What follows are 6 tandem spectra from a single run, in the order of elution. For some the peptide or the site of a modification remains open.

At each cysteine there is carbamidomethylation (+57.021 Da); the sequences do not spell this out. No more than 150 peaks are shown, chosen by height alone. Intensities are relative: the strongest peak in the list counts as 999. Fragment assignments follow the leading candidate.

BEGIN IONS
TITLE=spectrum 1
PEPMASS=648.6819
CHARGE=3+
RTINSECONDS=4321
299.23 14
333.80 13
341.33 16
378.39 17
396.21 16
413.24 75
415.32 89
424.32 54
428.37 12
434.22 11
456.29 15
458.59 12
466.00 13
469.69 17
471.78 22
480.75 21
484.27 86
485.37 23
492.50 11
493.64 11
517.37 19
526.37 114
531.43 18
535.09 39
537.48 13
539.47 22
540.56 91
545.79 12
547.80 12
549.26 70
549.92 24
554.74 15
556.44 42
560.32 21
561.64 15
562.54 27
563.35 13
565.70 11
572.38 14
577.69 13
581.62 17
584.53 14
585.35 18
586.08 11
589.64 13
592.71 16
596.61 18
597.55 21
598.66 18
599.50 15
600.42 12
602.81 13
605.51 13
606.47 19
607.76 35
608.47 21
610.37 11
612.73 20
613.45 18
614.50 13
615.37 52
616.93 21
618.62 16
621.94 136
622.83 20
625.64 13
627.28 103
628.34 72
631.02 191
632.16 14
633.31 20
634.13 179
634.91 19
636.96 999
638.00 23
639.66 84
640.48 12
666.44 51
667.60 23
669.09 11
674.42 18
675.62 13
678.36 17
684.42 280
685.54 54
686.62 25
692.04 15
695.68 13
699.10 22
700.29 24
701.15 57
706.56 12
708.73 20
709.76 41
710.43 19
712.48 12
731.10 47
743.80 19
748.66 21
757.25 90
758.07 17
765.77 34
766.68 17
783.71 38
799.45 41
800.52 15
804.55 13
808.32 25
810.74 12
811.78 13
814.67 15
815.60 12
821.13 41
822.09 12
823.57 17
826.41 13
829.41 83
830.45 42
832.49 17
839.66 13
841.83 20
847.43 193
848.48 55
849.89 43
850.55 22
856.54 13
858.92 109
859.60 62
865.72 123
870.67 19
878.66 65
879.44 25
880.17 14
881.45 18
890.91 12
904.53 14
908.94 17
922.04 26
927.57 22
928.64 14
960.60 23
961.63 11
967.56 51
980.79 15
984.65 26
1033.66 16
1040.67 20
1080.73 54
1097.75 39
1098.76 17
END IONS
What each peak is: 413.24 -> y3 | 526.37 -> y4 | 627.28 -> y5 | 684.42 -> y6 | 847.43 -> y7 | 960.60 -> y8 | 480.75 -> y8++ | 858.92 -> y15++ | 984.65 -> b9 | 1097.75 -> b10 | 631.02 -> b11++ | 829.41 -> y7-H2O | 540.56 -> b10-H2O++ | 621.94 -> b11-H2O++ | 685.54 -> y6 isotope | 848.48 -> y7 isotope | 961.63 -> y8 isotope | 1098.76 -> b10 isotope
Best hit: QVSVGK[Label:13C(6)15N(2)]DVYLYGTINNR[Label:13C(6)15N(4)] 0.99

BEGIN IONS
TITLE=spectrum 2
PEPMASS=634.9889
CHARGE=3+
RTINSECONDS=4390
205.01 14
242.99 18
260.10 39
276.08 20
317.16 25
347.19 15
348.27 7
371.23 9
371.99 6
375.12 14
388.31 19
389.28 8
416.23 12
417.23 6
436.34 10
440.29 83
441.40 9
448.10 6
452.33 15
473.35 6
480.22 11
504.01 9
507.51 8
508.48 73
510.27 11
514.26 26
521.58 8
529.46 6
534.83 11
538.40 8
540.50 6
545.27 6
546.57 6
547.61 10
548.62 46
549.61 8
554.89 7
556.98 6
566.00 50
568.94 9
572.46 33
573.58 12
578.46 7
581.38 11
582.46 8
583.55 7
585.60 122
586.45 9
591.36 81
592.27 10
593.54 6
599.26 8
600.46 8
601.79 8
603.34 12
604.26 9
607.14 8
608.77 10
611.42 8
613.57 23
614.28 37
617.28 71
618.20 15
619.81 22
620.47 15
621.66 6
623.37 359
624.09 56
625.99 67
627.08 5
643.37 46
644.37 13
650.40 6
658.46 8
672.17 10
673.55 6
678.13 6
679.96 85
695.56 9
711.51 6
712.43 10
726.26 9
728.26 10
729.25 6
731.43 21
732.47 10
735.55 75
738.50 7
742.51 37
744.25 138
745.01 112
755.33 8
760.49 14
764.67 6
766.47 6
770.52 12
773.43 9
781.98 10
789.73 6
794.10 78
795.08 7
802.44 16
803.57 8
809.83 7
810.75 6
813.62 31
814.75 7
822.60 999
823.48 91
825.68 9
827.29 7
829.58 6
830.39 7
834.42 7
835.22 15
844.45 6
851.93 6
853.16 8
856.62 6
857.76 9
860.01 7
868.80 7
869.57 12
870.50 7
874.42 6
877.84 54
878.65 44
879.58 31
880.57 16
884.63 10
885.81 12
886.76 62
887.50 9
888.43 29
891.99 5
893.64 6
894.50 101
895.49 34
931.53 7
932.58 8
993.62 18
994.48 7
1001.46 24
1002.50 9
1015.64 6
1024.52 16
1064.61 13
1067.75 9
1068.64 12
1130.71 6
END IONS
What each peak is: 514.26 -> y4 | 643.37 -> y5 | 742.51 -> y6 | 440.29 -> y7++ | 508.48 -> y8++ | 566.00 -> y9++ | 623.37 -> y10++ | 679.96 -> y11++ | 744.25 -> y12++ | 794.10 -> y13++ | 822.60 -> y14++ | 886.76 -> y15++ | 591.36 -> y15+++ | 260.10 -> b2 | 317.16 -> b3 | 888.43 -> b8 | 813.62 -> y14-H2O++ | 585.60 -> y15-H2O+++ | 572.46 -> b10-H2O++ | 644.37 -> y5 isotope
Best hit: MQGVEIDDK[Label:13C(6)15N(2)]HVEVMVR[Label:13C(6)15N(4)] 0.99

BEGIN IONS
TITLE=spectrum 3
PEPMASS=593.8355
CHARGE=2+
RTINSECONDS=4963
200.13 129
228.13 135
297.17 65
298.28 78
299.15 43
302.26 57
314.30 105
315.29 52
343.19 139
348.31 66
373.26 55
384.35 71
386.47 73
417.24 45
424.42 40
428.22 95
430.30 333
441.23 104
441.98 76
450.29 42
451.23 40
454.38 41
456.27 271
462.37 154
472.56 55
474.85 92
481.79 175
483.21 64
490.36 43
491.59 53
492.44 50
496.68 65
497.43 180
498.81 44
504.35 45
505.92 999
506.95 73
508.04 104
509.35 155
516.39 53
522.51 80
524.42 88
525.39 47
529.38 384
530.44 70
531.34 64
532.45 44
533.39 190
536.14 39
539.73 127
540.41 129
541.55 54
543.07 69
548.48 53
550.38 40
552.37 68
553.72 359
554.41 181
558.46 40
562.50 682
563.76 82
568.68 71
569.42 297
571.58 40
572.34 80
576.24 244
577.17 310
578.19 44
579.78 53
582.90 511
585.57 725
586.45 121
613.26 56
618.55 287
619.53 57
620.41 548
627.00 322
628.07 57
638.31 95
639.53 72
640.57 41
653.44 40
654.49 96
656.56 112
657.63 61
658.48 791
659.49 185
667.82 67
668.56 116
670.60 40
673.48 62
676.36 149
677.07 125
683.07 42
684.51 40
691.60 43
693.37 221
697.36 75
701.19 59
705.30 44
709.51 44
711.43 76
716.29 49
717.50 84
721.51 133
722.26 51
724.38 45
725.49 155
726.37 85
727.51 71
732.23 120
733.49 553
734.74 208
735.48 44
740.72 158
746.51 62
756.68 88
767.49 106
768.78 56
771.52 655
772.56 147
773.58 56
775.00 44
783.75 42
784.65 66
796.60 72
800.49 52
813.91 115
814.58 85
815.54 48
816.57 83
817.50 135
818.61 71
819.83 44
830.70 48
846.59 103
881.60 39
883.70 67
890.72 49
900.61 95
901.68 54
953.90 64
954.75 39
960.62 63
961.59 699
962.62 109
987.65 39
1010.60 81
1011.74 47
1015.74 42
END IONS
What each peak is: no assignments
Best hit: no reliable match

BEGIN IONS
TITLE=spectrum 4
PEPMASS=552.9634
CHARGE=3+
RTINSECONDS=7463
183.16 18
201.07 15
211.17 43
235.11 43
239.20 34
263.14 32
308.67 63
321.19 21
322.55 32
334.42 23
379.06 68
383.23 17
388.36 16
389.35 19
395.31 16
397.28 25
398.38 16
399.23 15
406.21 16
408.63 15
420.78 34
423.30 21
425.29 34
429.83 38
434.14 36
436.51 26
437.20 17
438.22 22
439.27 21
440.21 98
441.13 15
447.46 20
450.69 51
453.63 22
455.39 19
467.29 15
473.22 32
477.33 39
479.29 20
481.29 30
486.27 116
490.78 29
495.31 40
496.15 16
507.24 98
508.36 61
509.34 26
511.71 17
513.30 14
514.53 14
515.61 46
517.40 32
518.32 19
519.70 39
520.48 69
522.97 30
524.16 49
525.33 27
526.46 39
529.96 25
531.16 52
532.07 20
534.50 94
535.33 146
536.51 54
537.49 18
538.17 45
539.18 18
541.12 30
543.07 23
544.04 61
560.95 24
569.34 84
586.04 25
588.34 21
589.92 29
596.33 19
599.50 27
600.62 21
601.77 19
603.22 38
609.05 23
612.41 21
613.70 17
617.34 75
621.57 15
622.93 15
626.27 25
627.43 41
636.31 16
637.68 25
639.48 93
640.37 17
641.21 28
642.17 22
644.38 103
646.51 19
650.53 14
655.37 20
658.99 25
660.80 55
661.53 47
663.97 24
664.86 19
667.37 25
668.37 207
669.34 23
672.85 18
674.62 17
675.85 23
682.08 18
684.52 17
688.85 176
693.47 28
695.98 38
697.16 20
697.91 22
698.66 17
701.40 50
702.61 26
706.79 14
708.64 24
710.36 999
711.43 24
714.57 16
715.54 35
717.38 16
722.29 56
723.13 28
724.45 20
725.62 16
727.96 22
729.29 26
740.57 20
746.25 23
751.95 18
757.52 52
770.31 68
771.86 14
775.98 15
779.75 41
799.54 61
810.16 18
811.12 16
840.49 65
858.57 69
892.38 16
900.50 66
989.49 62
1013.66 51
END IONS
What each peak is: 440.21 -> y4 | 569.34 -> y5 | 668.37 -> y6 | 799.54 -> y7 | 900.50 -> y8 | 1013.66 -> y9 | 507.24 -> y9++ | 263.14 -> b2 | 434.14 -> b4 | 644.38 -> b6 | 757.52 -> b7 | 858.57 -> b8 | 989.49 -> b9 | 688.85 -> y13-H2O++ | 486.27 -> b9-H2O++ | 441.13 -> y4 isotope
Best hit: VYGNPILTMVEGEVK[Label:13C(6)15N(2)] 0.99

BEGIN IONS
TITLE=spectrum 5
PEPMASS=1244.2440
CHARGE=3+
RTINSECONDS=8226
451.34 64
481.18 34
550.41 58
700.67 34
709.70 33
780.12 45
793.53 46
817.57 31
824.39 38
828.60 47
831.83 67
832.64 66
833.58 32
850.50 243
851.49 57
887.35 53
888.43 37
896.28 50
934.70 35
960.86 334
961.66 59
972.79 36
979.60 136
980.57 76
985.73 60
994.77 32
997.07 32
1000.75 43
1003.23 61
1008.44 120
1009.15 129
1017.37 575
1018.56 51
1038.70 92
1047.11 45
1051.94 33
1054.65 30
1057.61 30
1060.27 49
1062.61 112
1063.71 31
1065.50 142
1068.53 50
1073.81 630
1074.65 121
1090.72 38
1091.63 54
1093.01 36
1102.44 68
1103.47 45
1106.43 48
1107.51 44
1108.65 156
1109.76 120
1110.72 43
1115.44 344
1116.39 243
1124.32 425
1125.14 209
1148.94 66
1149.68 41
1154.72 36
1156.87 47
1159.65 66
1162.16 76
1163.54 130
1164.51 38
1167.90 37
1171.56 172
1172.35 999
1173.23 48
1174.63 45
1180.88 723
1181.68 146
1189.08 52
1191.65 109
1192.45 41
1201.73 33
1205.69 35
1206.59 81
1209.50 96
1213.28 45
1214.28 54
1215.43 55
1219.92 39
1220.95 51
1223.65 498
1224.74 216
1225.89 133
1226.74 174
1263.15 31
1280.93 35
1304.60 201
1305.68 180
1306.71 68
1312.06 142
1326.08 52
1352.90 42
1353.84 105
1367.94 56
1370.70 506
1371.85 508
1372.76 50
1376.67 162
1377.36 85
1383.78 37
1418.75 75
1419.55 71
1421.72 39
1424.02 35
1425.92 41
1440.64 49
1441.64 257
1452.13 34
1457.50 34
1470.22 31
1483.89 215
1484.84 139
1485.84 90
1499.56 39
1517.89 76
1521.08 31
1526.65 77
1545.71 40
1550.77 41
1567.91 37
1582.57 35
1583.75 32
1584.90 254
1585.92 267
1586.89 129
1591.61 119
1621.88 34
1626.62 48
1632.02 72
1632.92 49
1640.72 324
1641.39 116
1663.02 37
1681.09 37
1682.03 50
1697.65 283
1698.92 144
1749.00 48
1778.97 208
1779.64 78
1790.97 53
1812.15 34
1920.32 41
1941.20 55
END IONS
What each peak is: 451.34 -> y3 | 550.41 -> y4 | 793.53 -> y6 | 850.50 -> y7 | 979.60 -> y8 | 1108.65 -> y9 | 1223.65 -> y10 | 1370.70 -> y11 | 1483.89 -> y12 | 1584.90 -> y13 | 1214.28 -> y20++ | 1062.61 -> b9 | 1191.65 -> b10 | 1304.60 -> b11 | 960.86 -> b16++ | 1017.37 -> b17++ | 1073.81 -> b18++ | 1124.32 -> b19++ | 1180.88 -> b20++ | 1312.06 -> b22++ | 1376.67 -> b23++ | 1591.61 -> b27++ | 1640.72 -> b28++ | 1778.97 -> b30++ | 1206.59 -> y10-NH3 | 1008.44 -> b17-H2O++ | 1115.44 -> b19-H2O++ | 1172.35 -> b20-H2O++ | 1163.54 -> a10 | 1697.65 -> b29++ or y14 | 851.49 -> y7 isotope | 980.57 -> y8 isotope | 1063.71 -> b9 isotope | 1109.76 -> y9 isotope | 1224.74 -> y10 isotope | 1305.68 -> b11 isotope | 1371.85 -> y11 isotope | 1484.84 -> y12 isotope | 1585.92 -> y13 isotope
Best hit: TEHNHDSQLEIN[Deamidated]NEEELLTLFDEEGNEVLYR 0.50; or TEHNHDSQLEINN[Deamidated]EEELLTLFDEEGNEVLYR 0.35; or TEHN[Deamidated]HDSQLEINNEEELLTLFDEEGNEVLYR 0.10

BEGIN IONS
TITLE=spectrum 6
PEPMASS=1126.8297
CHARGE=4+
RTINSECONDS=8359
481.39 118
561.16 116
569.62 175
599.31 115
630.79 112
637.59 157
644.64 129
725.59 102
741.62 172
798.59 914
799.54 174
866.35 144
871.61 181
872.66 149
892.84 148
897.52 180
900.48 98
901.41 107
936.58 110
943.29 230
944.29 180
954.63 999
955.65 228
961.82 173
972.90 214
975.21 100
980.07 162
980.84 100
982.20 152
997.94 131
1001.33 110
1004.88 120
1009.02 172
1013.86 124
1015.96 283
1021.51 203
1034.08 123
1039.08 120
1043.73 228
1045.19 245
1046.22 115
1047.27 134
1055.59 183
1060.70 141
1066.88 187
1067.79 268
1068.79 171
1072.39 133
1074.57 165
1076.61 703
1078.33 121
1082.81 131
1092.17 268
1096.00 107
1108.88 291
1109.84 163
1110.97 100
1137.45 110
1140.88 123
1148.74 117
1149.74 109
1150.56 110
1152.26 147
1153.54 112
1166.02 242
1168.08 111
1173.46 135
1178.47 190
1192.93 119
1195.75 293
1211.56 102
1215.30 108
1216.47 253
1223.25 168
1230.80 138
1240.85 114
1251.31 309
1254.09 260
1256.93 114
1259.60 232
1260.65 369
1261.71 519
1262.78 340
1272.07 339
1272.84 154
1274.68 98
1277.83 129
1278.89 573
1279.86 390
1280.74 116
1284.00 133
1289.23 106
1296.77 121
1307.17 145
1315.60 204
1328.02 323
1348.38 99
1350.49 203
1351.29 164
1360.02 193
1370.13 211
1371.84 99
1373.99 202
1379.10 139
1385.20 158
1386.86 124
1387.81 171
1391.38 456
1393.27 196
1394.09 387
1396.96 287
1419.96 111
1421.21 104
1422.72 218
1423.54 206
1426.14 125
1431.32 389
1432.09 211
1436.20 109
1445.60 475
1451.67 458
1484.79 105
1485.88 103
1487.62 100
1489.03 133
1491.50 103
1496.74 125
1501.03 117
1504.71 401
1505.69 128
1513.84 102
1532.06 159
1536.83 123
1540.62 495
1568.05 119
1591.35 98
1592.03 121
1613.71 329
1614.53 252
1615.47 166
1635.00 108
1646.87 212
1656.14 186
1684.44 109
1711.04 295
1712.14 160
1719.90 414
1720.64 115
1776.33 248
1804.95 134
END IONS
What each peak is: 741.62 -> y6 | 798.59 -> y7 | 897.52 -> y8 | 954.63 -> y9 | 1067.79 -> y10 | 1195.75 -> y12 | 1496.74 -> y15 | 1215.30 -> y22++ | 1272.07 -> y23++ | 1315.60 -> y24++ | 1501.03 -> y28++ | 1613.71 -> y30++ | 1076.61 -> y30+++ | 1278.89 -> b10 | 1431.32 -> b24++ | 1540.62 -> b26++ | 1776.33 -> b31++ | 1261.71 -> b10-NH3 | 982.20 -> b17++ or y27+++ | 1504.71 -> b12 or b25++ | 799.54 -> y7 isotope | 955.65 -> y9 isotope | 1068.79 -> y10 isotope | 1262.78 -> b10-NH3 isotope | 1279.86 -> b10 isotope
Best hit: QLVDIER[Label:13C(6)15N(4)]DWIPEGEGQSLYIR[Label:13C(6)15N(4)]PFVFATEGALGVGASHQYK[Label:13C(6)15N(2)] 0.50; or QLVDLER[Label:13C(6)15N(4)]DWIPEGEGQSLYIR[Label:13C(6)15N(4)]PFVFATEGALGVGASHQYK[Label:13C(6)15N(2)] 0.50

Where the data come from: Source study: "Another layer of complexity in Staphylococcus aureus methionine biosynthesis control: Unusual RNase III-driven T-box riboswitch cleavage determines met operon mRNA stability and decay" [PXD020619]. organism=Staphylococcus aureus subsp. aureus str. Newman. The peptides come from proteins digested with trypsin. Which fragmentation method? CID. Fragment m/z values are accurate only to about 0.5.